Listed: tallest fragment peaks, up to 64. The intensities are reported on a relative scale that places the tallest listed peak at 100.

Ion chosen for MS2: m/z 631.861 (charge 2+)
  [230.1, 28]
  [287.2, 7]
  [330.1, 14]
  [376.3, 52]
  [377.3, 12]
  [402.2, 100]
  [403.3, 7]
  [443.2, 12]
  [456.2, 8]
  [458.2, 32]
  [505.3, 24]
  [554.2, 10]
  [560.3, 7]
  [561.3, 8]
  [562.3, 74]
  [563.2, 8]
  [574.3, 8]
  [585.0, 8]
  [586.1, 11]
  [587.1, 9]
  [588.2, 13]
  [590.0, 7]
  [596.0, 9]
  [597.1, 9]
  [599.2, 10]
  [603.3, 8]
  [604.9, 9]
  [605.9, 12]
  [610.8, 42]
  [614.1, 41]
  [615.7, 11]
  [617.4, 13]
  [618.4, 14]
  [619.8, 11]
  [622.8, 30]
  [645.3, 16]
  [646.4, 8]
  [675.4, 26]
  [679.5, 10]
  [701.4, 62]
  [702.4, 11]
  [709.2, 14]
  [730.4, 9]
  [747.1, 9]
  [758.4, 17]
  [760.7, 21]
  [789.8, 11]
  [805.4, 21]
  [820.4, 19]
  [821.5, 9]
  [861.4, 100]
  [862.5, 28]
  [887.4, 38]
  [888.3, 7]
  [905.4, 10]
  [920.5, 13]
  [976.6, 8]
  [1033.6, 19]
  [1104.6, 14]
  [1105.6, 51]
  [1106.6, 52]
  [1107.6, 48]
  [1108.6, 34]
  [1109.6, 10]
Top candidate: (tmt)-GDWGIEK(tmt)
Confidence: very strong
Mods: a TMT 6/10/11-plex tag on the N-terminus and a TMT 6/10/11-plex tag on K7
Molecular formula: C52[13C]8H93N11[15N]2O16
Share of listed intensity explained: 38%
Bond coverage: 6 of 6
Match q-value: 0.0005
Order not fixed by the main ion series: none
Identified fragments: y5 = 861.4; b2 = 402.2; y1 = 376.3; b6 = 887.4; p-H2O(2+) = 622.8; y5 iso1 = 862.5; y4 = 675.4; y2 = 505.3; b5 = 758.4; b4 = 645.3; y3 = 618.4; b3 = 588.2; y1 iso1 = 377.3; a5 = 730.4; b4 iso1 = 646.4; y6 = 976.6; b2 iso1 = 403.3; b6 iso1 = 888.3; a3 = 560.3; b1 = 287.2

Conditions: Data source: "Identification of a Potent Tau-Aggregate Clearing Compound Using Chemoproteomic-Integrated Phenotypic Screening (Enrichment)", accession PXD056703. This one is from Homo sapiens. Live SH-SY5Y cells treated with probe (5 µM) ± competitor (25 µM) 30 min; lysis, CuAAC click to biotin-azide, MeOH/CHCl3 precipitation, reduction/alkylation, streptavidin enrichment, on-bead trypsin digestion, TMT labelling, fractionation; Orbitrap Fusion Lumos. Protease used: trypsin. Instrument: Orbitrap Fusion Lumos; fragmentation: CID. The fragment scans are low resolution (about ±0.5 m/z).